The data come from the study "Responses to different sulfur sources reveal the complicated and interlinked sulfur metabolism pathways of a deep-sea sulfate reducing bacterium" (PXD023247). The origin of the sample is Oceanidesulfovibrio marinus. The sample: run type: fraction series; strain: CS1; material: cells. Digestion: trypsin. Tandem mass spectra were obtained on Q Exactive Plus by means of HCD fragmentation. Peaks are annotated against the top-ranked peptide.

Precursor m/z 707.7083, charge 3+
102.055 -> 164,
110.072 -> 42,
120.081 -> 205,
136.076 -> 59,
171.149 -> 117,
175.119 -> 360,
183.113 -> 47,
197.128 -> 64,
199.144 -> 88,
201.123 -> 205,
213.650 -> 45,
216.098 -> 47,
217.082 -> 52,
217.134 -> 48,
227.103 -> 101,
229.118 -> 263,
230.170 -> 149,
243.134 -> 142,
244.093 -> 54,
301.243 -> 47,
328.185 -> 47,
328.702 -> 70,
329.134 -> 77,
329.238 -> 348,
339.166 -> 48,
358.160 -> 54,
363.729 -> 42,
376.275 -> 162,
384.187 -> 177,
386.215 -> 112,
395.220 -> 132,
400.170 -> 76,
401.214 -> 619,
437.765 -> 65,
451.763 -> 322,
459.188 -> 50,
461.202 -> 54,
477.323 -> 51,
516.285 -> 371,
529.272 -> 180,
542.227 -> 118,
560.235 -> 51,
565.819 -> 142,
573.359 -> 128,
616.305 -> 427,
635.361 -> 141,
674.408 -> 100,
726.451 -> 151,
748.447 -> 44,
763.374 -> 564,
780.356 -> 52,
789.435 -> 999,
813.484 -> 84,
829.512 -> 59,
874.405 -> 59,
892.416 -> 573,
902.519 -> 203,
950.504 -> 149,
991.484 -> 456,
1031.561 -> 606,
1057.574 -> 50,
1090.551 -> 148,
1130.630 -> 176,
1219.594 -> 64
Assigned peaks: 175.119 y_1, 401.214 y_3, 529.272 y_4, 616.305 y_5, 763.374 y_6, 892.416 y_7, 991.484 y_8, 1090.551 y_9, 1219.594 y_10, 329.238 b_1, 573.359 b_3, 674.408 b_4, 789.435 b_5, 902.519 b_6, 1031.561 b_7, 1130.630 b_8, 384.187 y_3-17, 874.405 y_7-18, 301.243 a_1, 171.149 int VV-28, 199.144 int VV, 201.123 int DI-28, 216.098 int SQ, 217.082 int TD, 227.103 int PE, 229.118 int DI, 243.134 int IE, 328.185 int EVV, 358.160 int DIE, 461.202 int PFTD, 102.055 imm. E, 120.081 imm. F, 230.170 tag ion
Suggested sequence: (tmt)-VPFTDIEVVEFSQPER [firm]
Chemical formula: C94[13C]4H150N21[15N]O30
Precursor mass error: +1.8 ppm
Backbone bonds with an ion: 13 of 15
Species: Oceanidesulfovibrio marinus
Observed mass: 2120.103 Da
Residues whose order the peaks leave open: P2-F3, P14-E15
Probably mixed in: (tmt)-YLELSDLNESPELLVR [z=3] - 635.361 b_3, 726.451 y_6, 748.447 b_4, 813.484 y_7, 950.504 b_6